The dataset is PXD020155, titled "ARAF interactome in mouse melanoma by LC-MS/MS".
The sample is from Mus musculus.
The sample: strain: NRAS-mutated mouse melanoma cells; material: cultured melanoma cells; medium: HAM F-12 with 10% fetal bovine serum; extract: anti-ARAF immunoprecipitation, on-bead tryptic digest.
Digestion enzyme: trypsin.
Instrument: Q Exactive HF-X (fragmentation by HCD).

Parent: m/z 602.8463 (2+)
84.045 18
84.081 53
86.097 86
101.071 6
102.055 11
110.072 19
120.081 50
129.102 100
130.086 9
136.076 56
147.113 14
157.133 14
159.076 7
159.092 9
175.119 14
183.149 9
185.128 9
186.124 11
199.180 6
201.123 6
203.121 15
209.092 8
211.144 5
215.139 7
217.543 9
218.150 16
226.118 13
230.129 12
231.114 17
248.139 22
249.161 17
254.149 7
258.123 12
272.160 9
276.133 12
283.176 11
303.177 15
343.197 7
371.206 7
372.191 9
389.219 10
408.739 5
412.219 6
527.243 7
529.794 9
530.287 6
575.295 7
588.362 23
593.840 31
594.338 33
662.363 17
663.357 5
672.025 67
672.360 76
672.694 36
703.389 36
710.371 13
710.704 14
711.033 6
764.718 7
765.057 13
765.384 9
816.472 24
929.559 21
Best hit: QFLIDWVRK
Match confidence: 99%
Elemental formula: C58H89N15O13
Calculated monoisotopic mass: 1203.6764 Da
Mass error: +1.3 ppm
Share of listed intensity explained: 49%
Source protein: ATP-dependent RNA helicase DHX29 (Dhx29, Q6PGC1)
Protein positions: 379-387
Species: Mus musculus
Measured neutral mass: 1203.678 Da
Order not fixed by the main ion series: Q1-F2, W6-R8
Fragment annotation: y1-H2O at 129.102, imm L/I at 86.097, imm K-NH3 at 84.081, imm F at 120.081, y5 at 703.389, p-NH3²⁺ at 594.338, p-H2O²⁺ at 593.840, y6 at 816.472, y4 at 588.362, a2 at 248.139, y7 at 929.559, imm Q-NH3 at 84.045, y1 at 147.113, b2 at 276.133, b2-H2O at 258.123, b3 at 389.219, b8²⁺ at 529.794, b3-NH3 at 372.191, y1-NH3 at 130.086, imm W at 159.092, b3-H2O at 371.206, a1 at 101.071, y6²⁺ at 408.739